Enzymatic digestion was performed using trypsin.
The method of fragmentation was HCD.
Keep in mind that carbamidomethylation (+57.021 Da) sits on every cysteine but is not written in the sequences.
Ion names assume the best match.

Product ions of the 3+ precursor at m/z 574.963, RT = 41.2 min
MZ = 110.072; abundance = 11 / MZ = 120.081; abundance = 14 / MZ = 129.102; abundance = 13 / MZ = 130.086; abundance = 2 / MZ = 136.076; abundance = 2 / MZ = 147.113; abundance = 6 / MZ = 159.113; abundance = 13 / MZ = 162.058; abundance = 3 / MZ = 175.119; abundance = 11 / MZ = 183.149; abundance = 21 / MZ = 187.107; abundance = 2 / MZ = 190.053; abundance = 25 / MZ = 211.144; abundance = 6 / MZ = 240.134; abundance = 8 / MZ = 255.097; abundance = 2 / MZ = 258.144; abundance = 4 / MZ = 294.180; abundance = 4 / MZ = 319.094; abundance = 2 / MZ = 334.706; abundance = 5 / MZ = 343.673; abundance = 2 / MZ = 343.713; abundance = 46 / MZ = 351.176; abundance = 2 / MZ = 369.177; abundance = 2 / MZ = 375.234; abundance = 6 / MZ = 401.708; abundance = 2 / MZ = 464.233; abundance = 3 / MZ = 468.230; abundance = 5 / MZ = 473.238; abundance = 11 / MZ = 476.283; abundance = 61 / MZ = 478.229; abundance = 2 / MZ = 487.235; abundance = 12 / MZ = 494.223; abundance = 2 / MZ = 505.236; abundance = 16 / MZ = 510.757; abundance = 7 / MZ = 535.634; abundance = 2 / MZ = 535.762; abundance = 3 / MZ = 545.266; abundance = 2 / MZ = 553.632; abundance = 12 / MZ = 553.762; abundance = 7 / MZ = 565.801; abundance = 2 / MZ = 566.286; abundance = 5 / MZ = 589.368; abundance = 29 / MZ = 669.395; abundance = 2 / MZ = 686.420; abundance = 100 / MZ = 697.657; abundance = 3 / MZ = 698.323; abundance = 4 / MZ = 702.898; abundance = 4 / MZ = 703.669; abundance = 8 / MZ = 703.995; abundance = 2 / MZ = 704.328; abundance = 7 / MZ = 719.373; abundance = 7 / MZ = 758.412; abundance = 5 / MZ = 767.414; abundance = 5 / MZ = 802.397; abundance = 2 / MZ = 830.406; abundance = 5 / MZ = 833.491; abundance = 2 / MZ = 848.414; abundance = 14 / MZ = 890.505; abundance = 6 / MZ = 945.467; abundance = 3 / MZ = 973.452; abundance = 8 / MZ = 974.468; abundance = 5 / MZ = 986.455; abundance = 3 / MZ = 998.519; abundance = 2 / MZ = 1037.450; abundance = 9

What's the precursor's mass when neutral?
1721.867 Da = 3 × (m/z − 1.00728).

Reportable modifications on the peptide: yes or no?
Yes, the peptide is modified: acetylation on the N-terminus and oxidation on M1.

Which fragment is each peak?
120.081	imm F
162.058	a_1
175.119	y_1
183.149	internal PI-CO
190.053	b_1
211.144	internal PI
240.134	internal EK-H2O
255.097	b_2-CH4SO
258.144	internal EK
319.094	b_2
334.706	y_6-H2O^2
343.713	y_6^2
375.234	y_3
476.283	y_4
553.632	parent-CH4SO^3
589.368	y_5
669.395	y_6-NH3
686.420	y_6
702.898	y_12^2
704.328	b_5
758.412	y_13-H2O^2
767.414	y_13^2
833.491	y_7
890.505	y_8
1037.450	b_8

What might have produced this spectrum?
#1 [Acetyl]-M[Oxidation]EKEKEGFPITSLR (confidence 99%)

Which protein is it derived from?
Cyclin-dependent kinase 11A (CDK11A, Q9UQ88), residues 459 to 472 (shared; other genes: 1).

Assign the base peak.
For m/z 686.420, the assignment is y_6: the last 6 residues (PITSLR), charge 1+.